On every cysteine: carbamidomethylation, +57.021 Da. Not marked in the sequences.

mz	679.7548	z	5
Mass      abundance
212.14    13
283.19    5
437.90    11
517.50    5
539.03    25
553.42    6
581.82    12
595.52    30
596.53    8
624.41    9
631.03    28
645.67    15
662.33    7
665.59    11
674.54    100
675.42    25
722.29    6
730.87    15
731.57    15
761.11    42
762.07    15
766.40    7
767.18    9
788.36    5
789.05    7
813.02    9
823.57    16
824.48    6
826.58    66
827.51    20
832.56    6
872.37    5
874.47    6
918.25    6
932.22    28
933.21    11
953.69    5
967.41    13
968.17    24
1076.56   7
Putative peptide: KVADALTNAVAHVDDMPN[Deamidated]ALSALSDLHAHKLR
Confidence in the match: 70%
Other possibilities: KVADALTN[Deamidated]AVAHVDDMPNALSALSDLHAHKLR (confidence 10%); KVADALTNAVAHVDDMPNALSALSDLHAHKLR at M+1 (confidence 10%)
Measured neutral mass: 3393.738 Da
Peak annotations for the leading candidate:
761.11  y6
437.90  y7^2+
1076.56  y9
539.03  y9^2+
674.54  y12^2+
730.87  y13^2+
766.40  y14^2+
823.57  y15^2+
872.37  y16^2+
581.82  y16^3+
813.02  b8
826.58  b16^2+
932.22  b18^2+
968.17  b19^2+
645.67  b13^2+ or b19^3+
762.07  y6 iso1

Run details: Organism: Homo sapiens. Sample conditions: material: skeletal muscle biopsy; clinical group: healthy (no neuromuscular disorder); extract: whole tissue protein lysate, tryptic digest. Cleavage enzyme: trypsin. Data were collected with HCD fragmentation on Orbitrap Fusion Lumos. The fragment scans are low resolution (about ±0.5 m/z).